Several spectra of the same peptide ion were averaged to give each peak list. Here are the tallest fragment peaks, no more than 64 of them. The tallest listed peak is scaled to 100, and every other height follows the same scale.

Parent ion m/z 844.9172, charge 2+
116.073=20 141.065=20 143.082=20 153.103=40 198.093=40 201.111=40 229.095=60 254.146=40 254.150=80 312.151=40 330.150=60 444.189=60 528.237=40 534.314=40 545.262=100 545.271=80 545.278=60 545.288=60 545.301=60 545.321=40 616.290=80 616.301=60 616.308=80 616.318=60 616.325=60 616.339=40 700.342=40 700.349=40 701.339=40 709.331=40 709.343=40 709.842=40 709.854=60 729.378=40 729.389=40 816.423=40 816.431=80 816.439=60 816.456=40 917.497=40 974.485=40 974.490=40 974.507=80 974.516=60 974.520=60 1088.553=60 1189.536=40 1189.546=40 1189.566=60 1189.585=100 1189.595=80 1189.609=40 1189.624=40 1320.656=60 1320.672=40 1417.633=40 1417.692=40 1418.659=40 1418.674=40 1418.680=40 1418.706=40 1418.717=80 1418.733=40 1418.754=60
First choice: GTIPMTNGTSIAPSEGR
Certainty: 0.99
Molecular formula: C69H117N21O26S | Explained intensity: 34%
Marked peaks:
116.073=20 [?] 141.065=20 [b2-H2O+] 143.082=20 [?] 153.103=40 [?] 198.093=40 [?] 201.111=40 [?] 229.095=60 [?] 254.146=40 [?] 254.150=80 [b3-H2O+] 312.151=40 [?] 330.150=60 [int PMT] 444.189=60 [int PMTN] 528.237=40 [y5-NH3+] 534.314=40 [?] 545.262=100 [?] 545.271=80 [y5+] 545.278=60 [?] 545.288=60 [?] 545.301=60 [?] 545.321=40 [?] 616.290=80 [?] 616.301=60 [?] 616.308=80 [y6+] 616.318=60 [?] 616.325=60 [?] 616.339=40 [?] 700.342=40 [y14-H2O++] 700.349=40 [?] 701.339=40 [?] 709.331=40 [?] 709.343=40 [y14++] 709.842=40 [y14++ iso1] 709.854=60 [y14++ iso1] 729.378=40 [?] 729.389=40 [y7+] 816.423=40 [y8+] 816.431=80 [?] 816.439=60 [?] 816.456=40 [?] 917.497=40 [y9+] 974.485=40 [?] 974.490=40 [y10+] 974.507=80 [?] 974.516=60 [?] 974.520=60 [?] 1088.553=60 [y11+] 1189.536=40 [?] 1189.546=40 [?] 1189.566=60 [?] 1189.585=100 [y12+] 1189.595=80 [?] 1189.609=40 [?] 1189.624=40 [?] 1320.656=60 [y13+] 1320.672=40 [?] 1417.633=40 [?] 1417.692=40 [y14+] 1418.659=40 [?] 1418.674=40 [y14+ iso1] 1418.680=40 [y14+ iso1] 1418.706=40 [?] 1418.717=80 [?] 1418.733=40 [?] 1418.754=60 [?]

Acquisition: Sample from Zea mays. The technique used to fragment the peptides was CID.